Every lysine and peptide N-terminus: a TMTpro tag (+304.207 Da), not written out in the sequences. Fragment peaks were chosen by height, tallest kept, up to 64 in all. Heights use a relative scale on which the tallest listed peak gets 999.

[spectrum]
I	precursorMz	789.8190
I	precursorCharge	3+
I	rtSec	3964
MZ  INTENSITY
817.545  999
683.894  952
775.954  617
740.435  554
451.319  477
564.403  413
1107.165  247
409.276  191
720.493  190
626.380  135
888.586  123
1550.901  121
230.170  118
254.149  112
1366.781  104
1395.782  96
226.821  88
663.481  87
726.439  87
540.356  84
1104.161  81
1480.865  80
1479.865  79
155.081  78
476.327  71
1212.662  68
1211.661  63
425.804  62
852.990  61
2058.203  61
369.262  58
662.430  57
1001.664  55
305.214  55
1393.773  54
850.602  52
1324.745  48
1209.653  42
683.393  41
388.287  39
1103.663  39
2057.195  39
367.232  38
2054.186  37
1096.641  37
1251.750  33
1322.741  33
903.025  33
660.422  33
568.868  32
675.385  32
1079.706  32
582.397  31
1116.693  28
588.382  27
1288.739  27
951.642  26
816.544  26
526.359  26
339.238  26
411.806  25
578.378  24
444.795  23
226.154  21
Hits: {"KITQGDDLAPGVLK": 0.99}
Modified residues: only the fixed ones | Chemical formula: C88[13C]21H186N20[15N]6O30 | Error: -0.1 ppm | Cleavages seen: 13 of 13 | Order not fixed by the main ion series: none
Peak identities:
y5 817.545
b7^2+ 683.894
b9^2+ 775.954
b8^2+ 740.435
y1 451.319
y2 564.403
y5^2+ 409.276
y4 720.493
b6^2+ 626.380
y6 888.586
b9 1550.901
int(PGV) 254.149
b7 1366.781
b4^2+ 540.356
b8 13C 1480.865
b8 1479.865
int(PG) 155.081
b3^2+ 476.327
b2^2+ 425.804
b11^2+ 852.990
b1^2+ 369.262
y7 1001.664
cleaved tag 305.214
b2 850.602
int(PGVL) 367.232
b6 1251.750
b5^2+ 568.868
b7-NH3^2+ 675.385
b4 1079.706
y8 1116.693
y10 1288.739
b3 951.642
y6^2+ 444.795

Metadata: Digestion of the proteins employed trypsin. Measurements were performed with Orbitrap Fusion Lumos as the instrument.